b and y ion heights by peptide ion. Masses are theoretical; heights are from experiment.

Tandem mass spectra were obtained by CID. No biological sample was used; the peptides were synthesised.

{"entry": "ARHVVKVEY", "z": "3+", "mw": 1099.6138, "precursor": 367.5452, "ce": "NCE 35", "ions": [[182.081,71.0,"y1"],[183.106,24.6,"b3++"],[228.146,27.5,"b2"],[232.640,21.7,"b4++"],[269.647,1.4,"y4++"],[282.174,14.5,"b5++"],[311.124,4.3,"y2"],[319.181,8.7,"y5++"],[346.222,33.3,"b6++"],[395.756,40.6,"b7++"],[410.192,13.0,"y3"],[437.245,20.3,"y7++"],[460.277,100.0,"b8++"],[464.273,31.9,"b4"],[538.287,58.0,"y4"],[563.341,36.2,"b5"],[637.356,58.0,"y5"],[691.436,5.8,"b6"],[736.424,7.2,"y6"]]}

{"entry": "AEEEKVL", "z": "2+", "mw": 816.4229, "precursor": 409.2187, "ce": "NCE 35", "ions": [[132.102,13.0,"y1"],[201.087,51.0,"b2"],[231.170,4.0,"y2"],[309.179,1.0,"y5++"],[330.130,12.0,"b3"],[343.671,4.0,"b6++"],[359.265,6.0,"y3"],[373.700,5.0,"y6++"],[459.172,4.0,"b4"],[488.308,12.0,"y4"],[587.267,7.0,"b5"],[617.350,100.0,"y5"],[686.336,45.0,"b6"]]}

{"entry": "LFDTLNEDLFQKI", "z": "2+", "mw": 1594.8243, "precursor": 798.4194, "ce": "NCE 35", "ions": [[260.197,19.0,"y2"],[261.160,5.0,"b2"],[376.187,13.0,"b3"],[388.255,13.0,"y3"],[477.234,12.0,"b4"],[503.764,5.0,"y8++"],[535.324,45.0,"y4"],[560.306,2.0,"y9++"],[590.318,22.0,"b5"],[610.830,6.0,"y10++"],[648.408,25.0,"y5"],[704.361,18.0,"b6"],[732.872,100.0,"b12++"],[741.877,19.0,"y12++"],[763.435,26.0,"y6"],[833.404,15.0,"b7"],[892.477,23.0,"y7"],[948.431,17.0,"b8"],[1006.520,65.0,"y8"],[1061.515,35.0,"b9"],[1119.604,15.0,"y9"],[1208.583,30.0,"b10"],[1220.652,20.0,"y10"],[1335.679,31.0,"y11"],[1336.642,89.0,"b11"],[1464.737,2.0,"b12"]]}

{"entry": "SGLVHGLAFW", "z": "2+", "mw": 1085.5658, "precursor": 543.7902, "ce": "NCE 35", "ions": [[205.097,42.0,"y1"],[258.145,3.0,"b3"],[352.166,40.0,"y2"],[357.213,3.0,"b4"],[423.203,11.0,"y3"],[441.745,6.0,"b9++"],[471.763,13.0,"y8++"],[494.272,5.0,"b5"],[500.274,2.0,"y9++"],[536.287,1.0,"y4"],[593.308,3.0,"y5"],[664.378,28.0,"b7"],[730.367,7.0,"y6"],[735.415,45.0,"b8"],[829.436,4.0,"y7"],[882.483,100.0,"b9"]]}

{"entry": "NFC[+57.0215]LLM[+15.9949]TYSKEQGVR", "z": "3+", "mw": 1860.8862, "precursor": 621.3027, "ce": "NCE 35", "ions": [[262.119,7.0,"b2"],[331.209,3.0,"y3"],[358.706,1.0,"y6++"],[402.222,2.0,"y7++"],[422.149,5.0,"b3"],[459.267,2.0,"y4"],[483.754,2.0,"y8++"],[534.278,4.0,"y9++"],[535.233,5.0,"b4"],[588.310,2.0,"y5"],[607.795,6.0,"y10++"],[664.337,17.0,"y11++"],[702.320,1.0,"b11++"],[720.879,22.0,"y12++"],[766.350,2.0,"b12++"],[795.353,2.0,"b6"],[800.895,100.0,"y13++"],[803.437,2.0,"y7"],[844.395,1.0,"b14++"],[874.429,5.0,"y14++"]]}

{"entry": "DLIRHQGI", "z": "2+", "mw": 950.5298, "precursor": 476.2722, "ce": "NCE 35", "ions": [[189.123,2.0,"y2"],[229.118,12.0,"b2"],[249.655,2.0,"b4++"],[305.675,4.0,"y5++"],[317.182,10.0,"y3"],[318.185,4.0,"b5++"],[342.202,3.0,"b3"],[362.217,22.0,"y6++"],[382.214,53.0,"b6++"],[410.725,100.0,"b7++"],[418.759,73.0,"y7++"],[454.241,18.0,"y4"],[498.303,15.0,"b4"],[610.342,22.0,"y5"],[635.362,50.0,"b5"],[723.426,19.0,"y6"],[763.421,4.0,"b6"],[820.442,31.0,"b7"]]}

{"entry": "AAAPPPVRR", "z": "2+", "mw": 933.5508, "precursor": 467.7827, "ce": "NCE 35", "ions": [[143.081,3.0,"b2"],[175.119,12.0,"y1"],[214.119,3.0,"b3"],[264.174,3.0,"y4++"],[311.171,2.0,"b4"],[312.701,16.0,"y5++"],[331.220,4.0,"y2"],[361.227,100.0,"y6++"],[380.727,2.0,"b8++"],[396.746,25.0,"y7++"],[408.224,2.0,"b5"],[430.288,2.0,"y3"],[432.264,4.0,"y8++"],[527.341,6.0,"y4"],[624.394,16.0,"y5"],[721.447,5.0,"y6"],[760.446,8.0,"b8"]]}